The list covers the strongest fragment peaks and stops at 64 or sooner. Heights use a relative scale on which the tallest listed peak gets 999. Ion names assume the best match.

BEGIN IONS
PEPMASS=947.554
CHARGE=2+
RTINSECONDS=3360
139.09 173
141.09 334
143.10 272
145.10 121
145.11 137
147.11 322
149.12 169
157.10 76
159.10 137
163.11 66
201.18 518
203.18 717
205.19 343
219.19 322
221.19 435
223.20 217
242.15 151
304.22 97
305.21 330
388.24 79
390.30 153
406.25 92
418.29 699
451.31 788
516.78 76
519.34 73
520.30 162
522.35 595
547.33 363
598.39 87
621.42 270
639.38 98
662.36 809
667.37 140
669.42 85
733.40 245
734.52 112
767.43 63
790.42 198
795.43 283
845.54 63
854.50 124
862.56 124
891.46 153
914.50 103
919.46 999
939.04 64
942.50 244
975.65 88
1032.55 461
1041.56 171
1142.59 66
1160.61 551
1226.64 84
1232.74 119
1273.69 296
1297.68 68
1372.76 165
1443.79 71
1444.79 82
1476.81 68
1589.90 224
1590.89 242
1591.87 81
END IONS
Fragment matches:
* 451.31 = y1 +K(itraq8)
* 522.35 = y2 +A
* 621.42 = y3 +V
* 862.56 = y5 +QL
* 975.65 = y6 +I
* 1232.74 = y9 +AGE
* 1476.81 = y11 +ED
* 418.29 = b1 +(itraq8)-L
* 547.33 = b2 +E
* 662.36 = b3 +D
* 733.40 = b4 +A
* 790.42 = b5 +G
* 919.46 = b6 +E
* 1032.55 = b7 +I
* 1160.61 = b8 +Q
* 1273.69 = b9 +L
* 1372.76 = b10 +V
* 1443.79 = b11 +A
* 845.54 = y5-NH3
* 1142.59 = b8-H2O
* 390.30 = a1
* 519.34 = a2
* 891.46 = a6
* 939.04 = p-NH3 2+
* 242.15 = int. IQ
* 1444.79 = b11 13C
Proposed peptides: {"(itraq8)-LEDAGEIQLVAK(itraq8)": "very high, 99%"}
Modified residues: an iTRAQ 8-plex tag on the N-terminus and an iTRAQ 8-plex tag on K12; Formula: C70[13C]14H144N20[15N]2O26; Theoretical neutral mass: 1893.1033 Da; Order not fixed by the main ion series: none
Looks chimeric with: (itraq8)-TNFQFVGQAFK(itraq8), 2+, precursor 948.03. Ions: b2 520.30, y2 598.39, b3 667.37, y3 669.42, b4 795.43, y5 854.50, b5 942.50, b6 1041.56, b8 1226.64, b9 1297.68

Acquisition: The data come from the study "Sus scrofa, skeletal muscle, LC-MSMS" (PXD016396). The biological source of the sample is Sus scrofa domesticus. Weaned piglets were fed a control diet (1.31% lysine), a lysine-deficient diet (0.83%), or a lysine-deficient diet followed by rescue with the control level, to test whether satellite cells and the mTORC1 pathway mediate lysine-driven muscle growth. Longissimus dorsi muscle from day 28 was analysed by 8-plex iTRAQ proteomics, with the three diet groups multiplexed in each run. The sample: run type: fraction series; strain: Duroc x Landrace x Large White crossbred; material: longissimus dorsi skeletal muscle; multiplexed diets: control (1.31% lysine), lysine deficiency (0.83% lysine), lysine rescue, pooled reference; fraction: 10. Proteolysis: trypsin. Fragmentation was carried out by HCD, with Orbitrap Fusion as the instrument.